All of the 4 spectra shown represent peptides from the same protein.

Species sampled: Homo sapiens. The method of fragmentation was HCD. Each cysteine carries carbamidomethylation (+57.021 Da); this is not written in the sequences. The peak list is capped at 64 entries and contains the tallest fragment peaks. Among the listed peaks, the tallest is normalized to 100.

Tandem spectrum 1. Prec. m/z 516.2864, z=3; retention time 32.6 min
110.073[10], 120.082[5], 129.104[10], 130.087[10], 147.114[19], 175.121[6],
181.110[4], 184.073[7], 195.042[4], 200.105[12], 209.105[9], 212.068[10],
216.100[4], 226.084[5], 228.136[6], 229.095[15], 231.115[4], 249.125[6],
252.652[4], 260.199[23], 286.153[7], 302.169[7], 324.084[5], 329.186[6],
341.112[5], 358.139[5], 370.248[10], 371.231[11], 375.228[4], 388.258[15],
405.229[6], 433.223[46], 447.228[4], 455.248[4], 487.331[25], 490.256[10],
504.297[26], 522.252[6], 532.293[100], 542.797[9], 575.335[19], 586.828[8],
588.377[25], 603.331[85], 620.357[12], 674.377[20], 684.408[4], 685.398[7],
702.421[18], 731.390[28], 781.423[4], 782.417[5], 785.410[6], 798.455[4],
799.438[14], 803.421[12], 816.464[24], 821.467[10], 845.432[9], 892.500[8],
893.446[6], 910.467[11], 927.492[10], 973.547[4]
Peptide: REFVAQNNTVQIK
ID confidence: 0.99
Also possible: none close
Peaks accounted for:
- y1, 147.114
- y2, 260.199
- y3, 388.258
- y4, 487.331
- y5, 588.377
- y6, 702.421
- y7, 816.464
- b2, 286.153
- b3, 433.223
- b4, 532.293
- b5, 603.331
- b5 2+, 302.169
- b6, 731.390
- b7, 845.432
- y1-H2O, 129.104
- y1-NH3, 130.087
- y3-H2O, 370.248
- y3-NH3, 371.231
- y6-H2O, 684.408
- y6-NH3, 685.398
- y7-H2O, 798.455
- y7-NH3, 799.438
- y8-NH3, 927.492
- b9-NH3 2+, 522.252
- a3, 405.229
- a4, 504.297
- a5, 575.335
- int AQ, 200.105
- int NT, 216.100
- int VQ, 228.136
- int NN, 229.095
- int TVQ, 329.186
- int EFVA, 447.228
- immonium F, 120.082

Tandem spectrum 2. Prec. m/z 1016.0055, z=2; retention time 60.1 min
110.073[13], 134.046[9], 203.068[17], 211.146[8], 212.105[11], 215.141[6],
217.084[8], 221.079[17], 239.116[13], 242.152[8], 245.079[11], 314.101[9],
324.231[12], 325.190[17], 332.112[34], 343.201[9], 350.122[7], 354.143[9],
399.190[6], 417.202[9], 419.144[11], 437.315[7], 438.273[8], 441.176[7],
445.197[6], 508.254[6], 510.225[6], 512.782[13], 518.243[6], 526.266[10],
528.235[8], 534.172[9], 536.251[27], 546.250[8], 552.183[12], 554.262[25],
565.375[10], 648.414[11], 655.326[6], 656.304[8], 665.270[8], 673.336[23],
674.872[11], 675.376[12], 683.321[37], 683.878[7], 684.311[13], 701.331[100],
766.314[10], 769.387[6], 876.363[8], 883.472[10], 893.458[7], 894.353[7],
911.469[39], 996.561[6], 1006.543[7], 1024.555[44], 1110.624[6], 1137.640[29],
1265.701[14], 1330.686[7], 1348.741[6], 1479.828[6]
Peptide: HTDSLFPILLQTLSDESD
ID confidence: 0.99
Also possible: none close
Peaks accounted for:
- y1, 134.046
- y2, 221.079
- y3, 350.122
- y5, 552.183
- y6, 665.270
- y7, 766.314
- y12, 1330.686
- b2, 239.116
- b3, 354.143
- b4, 441.176
- b5, 554.262
- b6, 701.331
- b8, 911.469
- b9, 1024.555
- b9 2+, 512.782
- b10, 1137.640
- b11, 1265.701
- b12 2+, 683.878
- b13, 1479.828
- y2-H2O, 203.068
- y3-H2O, 332.112
- y5-H2O, 534.172
- y8-H2O, 876.363
- b5-H2O, 536.251
- b6-H2O, 683.321
- b8-H2O, 893.458
- b9-H2O, 1006.543
- b12-H2O, 1348.741
- b12-H2O 2+, 674.872
- a5, 526.266
- a6, 673.336
- a8, 883.472
- a9, 996.561
- int PI, 211.146
- int TL, 215.141
- int TD, 217.084
- int LQ, 242.152
- int DE, 245.079
- int PIL, 324.231
- int LQT-H2O, 325.190
- int LQT, 343.201
- int TDSL, 417.202
- int SDES, 419.144
- int PILL, 437.315
- int LSDE, 445.197
- int PILLQ, 565.375
- immonium H, 110.073
- b12-H2O 2+ M+1, 675.376

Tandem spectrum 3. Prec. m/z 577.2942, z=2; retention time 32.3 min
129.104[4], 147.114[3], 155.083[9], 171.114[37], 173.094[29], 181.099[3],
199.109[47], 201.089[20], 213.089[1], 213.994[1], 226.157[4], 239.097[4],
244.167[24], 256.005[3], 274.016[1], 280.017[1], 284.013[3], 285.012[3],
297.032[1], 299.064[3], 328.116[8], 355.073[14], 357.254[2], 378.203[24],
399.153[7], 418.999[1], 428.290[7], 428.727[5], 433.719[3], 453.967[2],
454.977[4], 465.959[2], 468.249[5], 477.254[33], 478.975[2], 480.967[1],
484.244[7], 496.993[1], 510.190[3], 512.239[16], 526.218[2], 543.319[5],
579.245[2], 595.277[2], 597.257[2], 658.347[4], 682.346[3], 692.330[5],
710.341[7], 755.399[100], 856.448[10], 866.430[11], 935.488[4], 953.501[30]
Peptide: AEPTPDDALPK
ID confidence: 0.99
Also possible: none close
Peaks accounted for:
- y1, 147.114
- y2, 244.167
- y3, 357.254
- y4, 428.290
- y5, 543.319
- y6, 658.347
- y7, 755.399
- y7 2+, 378.203
- y8, 856.448
- y8 2+, 428.727
- y9, 953.501
- y9 2+, 477.254
- b2, 201.089
- y1-H2O, 129.104
- y2-H2O, 226.157
- y9-H2O, 935.488
- y9-H2O 2+, 468.249
- a2, 173.094
- int PT-CO, 171.114
- int PT-H2O, 181.099
- int PT, 199.109
- int PD, 213.089
- int PDD, 328.116
- int PDDA, 399.153
- int PDDAL, 512.239
- int PTPDD, 526.218
- int PTPDDA, 597.257

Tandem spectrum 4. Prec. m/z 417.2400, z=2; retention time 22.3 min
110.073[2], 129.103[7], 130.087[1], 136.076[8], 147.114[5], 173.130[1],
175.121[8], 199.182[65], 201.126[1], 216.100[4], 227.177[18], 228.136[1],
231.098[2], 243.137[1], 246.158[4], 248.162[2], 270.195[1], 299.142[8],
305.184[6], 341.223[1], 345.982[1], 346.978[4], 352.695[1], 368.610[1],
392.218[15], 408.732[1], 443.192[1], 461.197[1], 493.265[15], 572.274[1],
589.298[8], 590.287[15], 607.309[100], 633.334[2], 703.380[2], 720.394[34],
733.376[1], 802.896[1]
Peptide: LLNTSGTK
ID confidence: 0.90
Also possible: none close
Peaks accounted for:
- y1, 147.114
- y2, 248.162
- y3, 305.184
- y4, 392.218
- y5, 493.265
- y6, 607.309
- y7, 720.394
- b2, 227.177
- b3, 341.223
- y1-H2O, 129.103
- y1-NH3, 130.087
- y6-H2O, 589.298
- y6-NH3, 590.287
- a2, 199.182
- precursor-NH3 2+, 408.732
- int NT, 216.100
- int LN, 228.136

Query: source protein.
Protein VAC14 homolog (VAC14, Q08AM6).

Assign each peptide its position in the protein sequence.
REFVAQNNTVQIK (38-50), AEPTPDDALPK (349-359), HTDSLFPILLQTLSDESD (439-456), LLNTSGTK (505-512).

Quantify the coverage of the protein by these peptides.
50 of 782 residues (6%).